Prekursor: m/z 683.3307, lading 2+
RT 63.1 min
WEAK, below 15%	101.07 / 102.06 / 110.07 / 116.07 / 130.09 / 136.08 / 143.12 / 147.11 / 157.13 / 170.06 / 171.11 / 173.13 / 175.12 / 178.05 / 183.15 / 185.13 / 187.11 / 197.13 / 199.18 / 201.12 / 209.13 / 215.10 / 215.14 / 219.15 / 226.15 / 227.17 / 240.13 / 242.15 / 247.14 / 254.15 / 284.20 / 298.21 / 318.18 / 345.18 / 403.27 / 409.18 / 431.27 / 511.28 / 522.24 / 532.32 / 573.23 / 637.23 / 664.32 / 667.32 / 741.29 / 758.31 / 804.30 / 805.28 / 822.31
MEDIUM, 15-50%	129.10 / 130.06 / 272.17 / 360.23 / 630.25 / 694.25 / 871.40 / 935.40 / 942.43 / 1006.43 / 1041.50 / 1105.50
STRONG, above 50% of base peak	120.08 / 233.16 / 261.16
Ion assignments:
  147.11 y1 +K
  409.18 y3 +M[Oxidation]D
  637.23 y4 +C[Nethylmaleimide]
  694.25 y5 +G
  822.31 y6 +Q
  935.40 y7 +L
  1006.43 y8 +A
  1105.50 y9 +V
  261.16 b2 +LF
  360.23 b3 +V
  431.27 b4 +A
  129.10 y1-H2O
  130.09 y1-NH3
  345.18 y3-CH4SO
  573.23 y4-CH4SO
  630.25 y5-CH4SO
  804.30 y6-H2O
  805.28 y6-NH3
  871.40 y7-CH4SO
  942.43 y8-CH4SO
  1041.50 y9-CH4SO
  233.16 a2
  403.27 a4
  143.12 internal VA-CO
  157.13 internal AL-CO
  171.11 internal VA
  185.13 internal AL
  219.15 internal FV-CO
  242.15 internal LQ
  247.14 internal FV
  284.20 internal VAL
  318.18 internal FVA
  101.07 immonium Q
  120.08 immonium F
Candidate: LFVALQGC[Nethylmaleimide]M[Oxidation]DK
Assignment confidence: confident
Modified residues: N-ethylmaleimide on C8 and oxidation on M9
Formula: C60H96N14O18S2
Calculated monoisotopic mass: 1364.6468 Da
Error: +0.0 ppm
Explained intensity: 74%
Bonds covered: 8 of 10
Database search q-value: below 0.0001
Protein: Very long-chain specific acyl-CoA dehydrogenase, mitochondrial (Acadvl, P45953)
Position in protein: 470-480
Taxon: Rattus norvegicus
Order not fixed by the main ion series: L1-F2, M9-D10

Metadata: Sample species: Rattus norvegicus. Sample details: material: cardiac mitochondria; treatment: ex vivo ischemia-reperfusion; medium: hyperglycemic Krebs-Henseleit buffer. Protein digestion was performed with trypsin. Mass spectrometer used: Q Exactive HF.